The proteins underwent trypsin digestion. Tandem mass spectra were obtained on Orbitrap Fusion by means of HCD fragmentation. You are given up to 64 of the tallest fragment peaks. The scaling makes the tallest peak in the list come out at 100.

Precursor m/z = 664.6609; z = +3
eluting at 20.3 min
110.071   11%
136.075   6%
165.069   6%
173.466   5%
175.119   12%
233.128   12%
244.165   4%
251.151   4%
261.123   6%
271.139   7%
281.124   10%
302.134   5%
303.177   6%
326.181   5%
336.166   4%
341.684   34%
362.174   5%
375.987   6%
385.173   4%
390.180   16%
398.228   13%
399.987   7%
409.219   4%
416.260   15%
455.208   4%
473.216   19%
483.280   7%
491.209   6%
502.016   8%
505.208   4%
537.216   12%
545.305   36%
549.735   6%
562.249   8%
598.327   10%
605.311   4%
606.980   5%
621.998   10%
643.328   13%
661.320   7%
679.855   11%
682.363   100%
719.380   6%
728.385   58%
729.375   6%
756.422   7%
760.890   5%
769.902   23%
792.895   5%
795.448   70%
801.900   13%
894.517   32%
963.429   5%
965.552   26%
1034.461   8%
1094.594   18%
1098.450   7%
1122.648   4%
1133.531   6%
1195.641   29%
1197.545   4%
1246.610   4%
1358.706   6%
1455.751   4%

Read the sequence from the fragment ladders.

Since the precursor at m/z 664.6609 has charge 3+, its neutral mass is 1990.961 Da.

Beginning at water plus a proton (19.018), read the y ions from the C-terminus:
y1 175.119: +156.101 = R
y2 303.177: +128.058 = Q
y3 416.260: +113.083 = L/I
y4 545.305: +129.045 = E
y5 682.363: +137.058 = H
y6 795.448: +113.085 = L/I
y7 894.517: +99.069 = V
y8 965.552: +71.035 = A
y9 1094.594: +129.042 = E
y10 1195.641: +101.047 = T
y11 1358.706: +163.065 = Y
y12 1455.751: +97.045 = P
The last y ion falls 536.22 short of MH+, which corresponds to a gap that this step does not resolve

b ions, from the N-terminus, starting at a proton (1.007):
b? 390.180: +389.173 = a gap that this step does not resolve
b? 537.216: +147.036 = M(+15.99)
b? 1098.450: +561.234 = a gap that this step does not resolve

Together the steps give <389.173>M(+15.99)PYTEAVLHELQR, with each open stretch written as its mass. I and L are not distinguished.

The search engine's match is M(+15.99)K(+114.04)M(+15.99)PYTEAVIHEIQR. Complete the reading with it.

389.173 = M(+15.99)K(+114.04) (calculated 389.173)
The peptide's calculated mass is 1990.960 Da.

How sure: confident
Identified fragments: 175.119: y(1) +R | 303.177: y(2) +Q | 416.260: y(3) +I | 545.305: y(4) +E | 682.363: y(5) +H | 341.684: y(5)++ | 795.448: y(6) +I | 398.228: y(6)++ | 894.517: y(7) +V | 965.552: y(8) +A | 483.280: y(8)++ | 1094.594: y(9) +E | 1195.641: y(10) +T | 598.327: y(10)++ | 1358.706: y(11) +Y | 679.855: y(11)++ | 1455.751: y(12) +P | 728.385: y(12)++ | 801.900: y(13)++ +M(+15.99) | 390.180: b(2) +M(+15.99)K(+114.04) | 537.216: b(3) +M(+15.99) | 1098.450: b(8) | 549.735: b(8)++ | 719.380: y(12)-H2O++ | 769.902: y(13)-CH4SO++ | 792.895: y(13)-H2O++ | 326.181: b(2)-CH4SO | 473.216: b(3)-CH4SO | 963.429: b(7)-CH4SO | 505.208: b(7)-H2O++ | 1034.461: b(8)-CH4SO | 1133.531: b(9)-CH4SO | 1246.610: b(10)-CH4SO | 643.328: precursor-CH4SO+++ | 233.128: PY-CO internal | 251.151: IH internal | 261.123: PY internal | 302.134: TEA internal | 562.249: PYTEA internal | 661.320: PYTEAV internal | 110.071: Imm-H | 136.075: Imm-Y